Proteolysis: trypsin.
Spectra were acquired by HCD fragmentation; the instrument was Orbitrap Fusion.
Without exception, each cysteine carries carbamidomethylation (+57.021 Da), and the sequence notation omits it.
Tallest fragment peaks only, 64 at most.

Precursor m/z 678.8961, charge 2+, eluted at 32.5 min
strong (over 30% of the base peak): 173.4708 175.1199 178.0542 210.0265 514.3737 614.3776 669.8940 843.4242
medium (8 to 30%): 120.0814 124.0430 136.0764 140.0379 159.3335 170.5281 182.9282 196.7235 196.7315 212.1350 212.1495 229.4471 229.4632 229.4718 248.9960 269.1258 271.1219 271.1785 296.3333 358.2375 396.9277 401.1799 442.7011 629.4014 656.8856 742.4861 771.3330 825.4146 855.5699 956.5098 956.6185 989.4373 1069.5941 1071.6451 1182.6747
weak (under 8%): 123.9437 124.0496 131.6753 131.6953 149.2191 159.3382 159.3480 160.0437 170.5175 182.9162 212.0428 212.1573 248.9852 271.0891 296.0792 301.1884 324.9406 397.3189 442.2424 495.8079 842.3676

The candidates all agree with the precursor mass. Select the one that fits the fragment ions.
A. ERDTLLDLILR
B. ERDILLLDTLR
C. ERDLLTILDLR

Best fit: A
Number of matched b and y ions: 13 for A, 7 for B and 8 for C.

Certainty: 0.99
Matched peaks: 175.1199 = y1, 269.1258 = b2-NH3, 271.1785 = y2-NH3, 401.1799 = b3, 514.3737 = y4, 614.3776 = y10²⁺, 629.4014 = y5, 669.8940 = precursor-H2O²⁺, 742.4861 = y6, 825.4146 = b7-H2O, 843.4242 = b7, 855.5699 = y7, 956.5098 = b8, 956.6185 = y8, 1069.5941 = b9, 1071.6451 = y9, 1182.6747 = b10